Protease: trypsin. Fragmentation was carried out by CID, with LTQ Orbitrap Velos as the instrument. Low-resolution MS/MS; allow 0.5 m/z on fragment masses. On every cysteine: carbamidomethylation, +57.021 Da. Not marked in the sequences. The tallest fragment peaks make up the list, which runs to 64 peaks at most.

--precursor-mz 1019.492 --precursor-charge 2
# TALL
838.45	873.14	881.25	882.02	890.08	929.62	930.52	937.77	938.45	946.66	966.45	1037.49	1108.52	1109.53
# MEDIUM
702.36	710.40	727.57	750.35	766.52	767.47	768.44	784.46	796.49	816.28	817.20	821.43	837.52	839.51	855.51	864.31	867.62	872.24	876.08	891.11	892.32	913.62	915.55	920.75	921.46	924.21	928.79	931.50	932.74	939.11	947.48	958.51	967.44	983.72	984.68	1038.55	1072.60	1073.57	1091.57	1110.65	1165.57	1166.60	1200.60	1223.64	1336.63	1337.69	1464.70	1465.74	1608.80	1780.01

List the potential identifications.
GNVSSHQQQAAGGNQGSGLIQ
Posterior probability: 99%

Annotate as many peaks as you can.
y7 702.36
b7 710.40
b8-NH3 821.43
b8 838.45
b8 isotope 839.51
b19 2+ 890.08
y10 930.52
y10 isotope 931.50
a9 938.45
b20 2+ 946.66
b9 966.45
b9 isotope 967.44
b10 1037.49
b10 isotope 1038.55
y12 1072.60
y12 isotope 1073.57
b11-NH3 1091.57
b11 1108.52
b11 isotope 1109.53
b12 1165.57
b12 isotope 1166.60
y13 1200.60
b14 1336.63
b14 isotope 1337.69
b15 1464.70
b15 isotope 1465.74
b17 1608.80

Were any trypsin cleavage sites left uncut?
The peptide contains none.

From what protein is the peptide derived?
Uncharacterized protein (mhp493, Q600G2, Mesomycoplasma hyopneumoniae), residues 1375 to 1395.

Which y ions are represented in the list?
y7, y10, y12 and y13.

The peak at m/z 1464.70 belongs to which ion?
The ion at m/z 1464.70 is b15, corresponding to the first 15 residues (GNVSSHQQQAAGGNQ), charge 1+.